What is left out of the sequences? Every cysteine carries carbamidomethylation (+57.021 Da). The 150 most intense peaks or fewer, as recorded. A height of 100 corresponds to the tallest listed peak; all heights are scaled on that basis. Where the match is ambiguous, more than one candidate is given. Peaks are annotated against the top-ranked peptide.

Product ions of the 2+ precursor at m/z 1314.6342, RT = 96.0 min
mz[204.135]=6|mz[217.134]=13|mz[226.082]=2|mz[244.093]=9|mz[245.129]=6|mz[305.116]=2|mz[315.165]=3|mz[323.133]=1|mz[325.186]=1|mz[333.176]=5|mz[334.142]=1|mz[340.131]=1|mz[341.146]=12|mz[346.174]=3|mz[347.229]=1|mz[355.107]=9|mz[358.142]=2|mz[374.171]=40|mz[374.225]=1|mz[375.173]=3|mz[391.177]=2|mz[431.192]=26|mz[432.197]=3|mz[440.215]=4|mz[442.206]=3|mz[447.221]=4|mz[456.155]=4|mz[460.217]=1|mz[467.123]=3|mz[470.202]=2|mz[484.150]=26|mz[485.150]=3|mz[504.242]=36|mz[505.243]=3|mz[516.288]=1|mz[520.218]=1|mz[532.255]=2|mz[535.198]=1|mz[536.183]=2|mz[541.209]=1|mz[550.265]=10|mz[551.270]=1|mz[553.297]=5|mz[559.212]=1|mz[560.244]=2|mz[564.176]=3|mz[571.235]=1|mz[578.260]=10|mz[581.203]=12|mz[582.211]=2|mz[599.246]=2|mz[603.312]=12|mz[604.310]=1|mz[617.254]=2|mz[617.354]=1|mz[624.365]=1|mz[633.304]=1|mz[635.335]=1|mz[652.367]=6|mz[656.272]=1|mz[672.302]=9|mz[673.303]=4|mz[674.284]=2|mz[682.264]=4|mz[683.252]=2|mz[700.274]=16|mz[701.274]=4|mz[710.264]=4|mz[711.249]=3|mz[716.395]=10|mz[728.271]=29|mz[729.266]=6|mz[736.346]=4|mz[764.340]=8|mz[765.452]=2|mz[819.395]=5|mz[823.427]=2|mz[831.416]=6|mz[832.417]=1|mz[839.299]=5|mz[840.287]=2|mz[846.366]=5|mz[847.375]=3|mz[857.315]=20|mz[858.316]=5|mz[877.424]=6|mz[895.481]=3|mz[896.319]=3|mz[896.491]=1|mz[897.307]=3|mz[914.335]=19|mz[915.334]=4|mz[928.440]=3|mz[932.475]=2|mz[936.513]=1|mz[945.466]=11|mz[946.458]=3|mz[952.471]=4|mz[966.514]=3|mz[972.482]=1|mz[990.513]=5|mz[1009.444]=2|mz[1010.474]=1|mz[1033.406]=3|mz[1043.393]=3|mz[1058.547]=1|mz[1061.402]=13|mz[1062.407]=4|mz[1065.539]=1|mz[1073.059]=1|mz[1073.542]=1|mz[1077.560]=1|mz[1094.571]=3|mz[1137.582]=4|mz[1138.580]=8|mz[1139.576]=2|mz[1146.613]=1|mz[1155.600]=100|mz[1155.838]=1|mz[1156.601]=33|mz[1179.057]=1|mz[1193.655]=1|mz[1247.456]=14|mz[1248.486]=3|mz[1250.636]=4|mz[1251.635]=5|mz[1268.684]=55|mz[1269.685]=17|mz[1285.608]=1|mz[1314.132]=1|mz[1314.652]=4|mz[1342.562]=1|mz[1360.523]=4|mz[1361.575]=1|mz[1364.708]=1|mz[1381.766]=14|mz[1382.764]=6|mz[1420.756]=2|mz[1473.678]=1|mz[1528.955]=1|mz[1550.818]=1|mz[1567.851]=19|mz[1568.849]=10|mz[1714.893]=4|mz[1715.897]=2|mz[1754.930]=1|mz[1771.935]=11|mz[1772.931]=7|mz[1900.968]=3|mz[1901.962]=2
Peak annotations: 204.135 y2, 333.176 y3, 447.221 y4, 504.242 y5, 603.312 y6, 716.395 y7, 831.416 y8, 945.466 y9, 1058.547 y10, 1155.600 y11, 1268.684 y12, 1381.766 y13, 1567.851 y14, 1771.935 y16, 1900.968 y17, 1073.059 y19(2+), 1137.582 y20(2+), 355.107 b3, 484.150 b4, 581.203 b5, 728.271 b6, 857.315 b7, 914.335 b8, 1061.402 b9, 315.165 y3-H2O, 928.440 y9-NH3, 1138.580 y11-NH3, 1550.818 y14-NH3, 467.123 b4-NH3, 564.176 b5-NH3, 710.264 b6-H2O, 711.249 b6-NH3, 839.299 b7-H2O, 840.287 b7-NH3, 896.319 b8-H2O, 897.307 b8-NH3, 1043.393 b9-H2O, 1342.562 b11-H2O, 456.155 a4, 700.274 a6, 1033.406 a9, 217.134 int(PF-CO), 226.082 int(NE-H2O), 244.093 int(NE), 245.129 int(PF), 325.186 int(PIN), 334.142 int(FEG), 374.171 int(EPF), 391.177 int(GFW), 431.192 int(PFEG), 440.215 int(PIND), 520.218 int(EGFW), 553.297 int(PINDL), 578.260 int(PFEGF), 652.367 int(PINDLV), 764.340 int(PFEGFW), 375.173 int(EPF)+i, 432.197 int(PFEG)+i, 485.150 b4+i, 505.243 y5+i, 582.211 b5+i, 701.274 a6+i, 832.417 y8+i, 858.316 b7+i, 915.334 b8+i, 1062.407 b9+i, 1139.576 y11-NH3+i, 1156.601 y11+i, 1269.685 y12+i, 1382.764 y13+i, 1568.849 y14+i, 1772.931 y16+i, 1901.962 y17+i
Rank 1: CPN[Ammonia-loss]EPFEGFWILPINDLVGNEGK
Confidence in the match: 0.40

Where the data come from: Sample organism: Psylliodes chrysocephalus. The sample: material: whole body, adult females (pool of 4). The digesting enzyme was trypsin. Fragmentation: HCD; instrument: Q Exactive.